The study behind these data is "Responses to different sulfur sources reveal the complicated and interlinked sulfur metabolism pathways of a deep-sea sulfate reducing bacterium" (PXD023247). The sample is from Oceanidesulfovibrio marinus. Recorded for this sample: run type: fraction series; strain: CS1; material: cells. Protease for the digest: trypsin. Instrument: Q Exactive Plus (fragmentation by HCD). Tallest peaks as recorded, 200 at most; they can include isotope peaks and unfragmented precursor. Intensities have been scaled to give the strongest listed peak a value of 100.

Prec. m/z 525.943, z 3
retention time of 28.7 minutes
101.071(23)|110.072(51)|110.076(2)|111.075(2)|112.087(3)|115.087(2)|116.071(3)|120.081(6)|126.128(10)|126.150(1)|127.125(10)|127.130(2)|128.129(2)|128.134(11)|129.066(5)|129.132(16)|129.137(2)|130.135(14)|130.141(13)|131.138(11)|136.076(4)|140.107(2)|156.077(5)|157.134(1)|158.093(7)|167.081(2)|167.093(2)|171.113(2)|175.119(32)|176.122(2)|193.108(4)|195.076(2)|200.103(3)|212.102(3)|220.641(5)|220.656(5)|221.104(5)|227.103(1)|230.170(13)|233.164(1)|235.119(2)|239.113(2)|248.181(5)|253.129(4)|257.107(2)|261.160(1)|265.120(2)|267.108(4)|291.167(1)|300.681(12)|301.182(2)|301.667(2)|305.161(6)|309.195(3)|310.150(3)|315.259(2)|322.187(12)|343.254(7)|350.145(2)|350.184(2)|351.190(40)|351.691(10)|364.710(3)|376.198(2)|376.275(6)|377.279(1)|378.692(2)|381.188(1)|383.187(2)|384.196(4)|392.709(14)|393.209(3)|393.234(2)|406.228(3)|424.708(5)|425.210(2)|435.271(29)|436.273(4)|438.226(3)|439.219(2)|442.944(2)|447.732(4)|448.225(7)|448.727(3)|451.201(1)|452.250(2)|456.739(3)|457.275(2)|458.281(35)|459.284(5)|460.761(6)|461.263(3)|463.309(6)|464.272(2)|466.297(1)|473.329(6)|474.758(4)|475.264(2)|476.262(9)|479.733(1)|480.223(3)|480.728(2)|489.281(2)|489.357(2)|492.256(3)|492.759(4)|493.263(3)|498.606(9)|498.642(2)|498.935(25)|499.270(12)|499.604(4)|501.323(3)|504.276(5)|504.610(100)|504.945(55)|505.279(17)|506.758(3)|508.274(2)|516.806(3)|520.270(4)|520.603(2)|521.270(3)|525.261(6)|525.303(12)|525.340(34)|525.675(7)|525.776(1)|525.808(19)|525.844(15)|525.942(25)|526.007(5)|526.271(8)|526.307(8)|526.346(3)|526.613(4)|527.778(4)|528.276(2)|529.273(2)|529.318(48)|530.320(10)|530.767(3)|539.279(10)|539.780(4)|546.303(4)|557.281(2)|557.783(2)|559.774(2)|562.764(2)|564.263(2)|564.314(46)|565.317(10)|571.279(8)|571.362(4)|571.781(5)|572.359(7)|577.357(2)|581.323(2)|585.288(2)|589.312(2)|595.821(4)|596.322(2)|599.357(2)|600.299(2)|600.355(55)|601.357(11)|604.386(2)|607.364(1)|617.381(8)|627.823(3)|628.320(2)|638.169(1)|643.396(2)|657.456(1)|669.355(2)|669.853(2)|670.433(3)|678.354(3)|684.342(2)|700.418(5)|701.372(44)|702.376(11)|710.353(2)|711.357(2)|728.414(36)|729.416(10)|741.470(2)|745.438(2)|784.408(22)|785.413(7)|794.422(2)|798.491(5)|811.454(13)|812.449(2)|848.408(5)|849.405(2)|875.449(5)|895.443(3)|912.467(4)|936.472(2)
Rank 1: [TMT6plex]-LDAAQM[Oxidation]HELFR 99%
Modifications: a TMT 6/10/11-plex tag on the N-terminus and oxidation on M6
Molecular formula: C66[13C]4H111N18[15N]O20S
Monoisotopic mass: 1574.8078 Da
Matched intensity: 68%
Cleavages seen: 10 of 10
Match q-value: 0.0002
Neutral mass: 1574.807 Da
Matched peaks: 101.07 -> imm(Q) | 110.07 -> imm(H) | 111.08 -> imm(H) iso1 | 112.09 -> imm(R-NH3) | 120.08 -> imm(F) | 126.13 -> tag reporter | 127.13 -> tag reporter | 127.13 -> tag reporter | 128.13 -> tag reporter | 128.13 -> tag reporter | 129.13 -> tag reporter | 129.14 -> tag reporter | 130.14 -> tag reporter | 130.14 -> tag reporter | 131.14 -> tag reporter | 158.09 -> y1-NH3 | 175.12 -> y1 | 176.12 -> y1 iso1 | 200.10 -> internal AQ | 230.17 -> tag ion | 233.16 -> internal LF-CO | 239.11 -> internal HE-CO | 261.16 -> internal LF | 267.11 -> internal HE | 305.16 -> y2-NH3 | 315.26 -> a1 | 322.19 -> y2 | 343.25 -> b1 | 351.19 -> y5^2+ | 351.69 -> y5^2+ iso1 | 392.71 -> y6-CH4SO^2+ | 393.21 -> y6-CH4SO^2+ iso1 | 424.71 -> y6^2+ | 425.21 -> y6^2+ iso1 | 435.27 -> y3 | 436.27 -> y3 iso1 | 458.28 -> b2 | 459.28 -> b2 iso1 | 479.73 -> y7-H2O^2+ | 480.22 -> y7-NH3^2+ | 480.73 -> y7-NH3^2+ iso1 | 501.32 -> a3 | 504.61 -> parent-CH4SO^3+ | 504.95 -> parent-CH4SO^3+ iso1 | 505.28 -> parent-CH4SO^3+ iso2 | 506.76 -> b7^2+ | 520.27 -> parent-NH3^3+ | 520.60 -> parent-NH3^3+ iso1 | 525.94 -> parent^3+ | 527.78 -> y9-CH4SO^2+ | 528.28 -> y9-CH4SO^2+ iso1 | 529.32 -> b3 | 530.32 -> b3 iso1 | 546.30 -> y4-H2O | 559.77 -> y9^2+ | 562.76 -> b8-NH3^2+ | 564.31 -> y4 | 565.32 -> y4 iso1 | 571.28 -> b8^2+ | 571.78 -> b8^2+ iso1 | 572.36 -> a4 | 600.36 -> b4 | 601.36 -> b4 iso1 | 627.82 -> b9^2+ | 628.32 -> b9^2+ iso1 | 684.34 -> y5-NH3 | 700.42 -> a5 | 701.37 -> y5 | 702.38 -> y5 iso1 | 728.41 -> b5 | 729.42 -> b5 iso1 | 784.41 -> y6-CH4SO | 785.41 -> y6-CH4SO iso1 | 811.45 -> b6-CH4SO | 848.41 -> y6 | 849.41 -> y6 iso1 | 875.45 -> b6 | 912.47 -> y7-CH4SO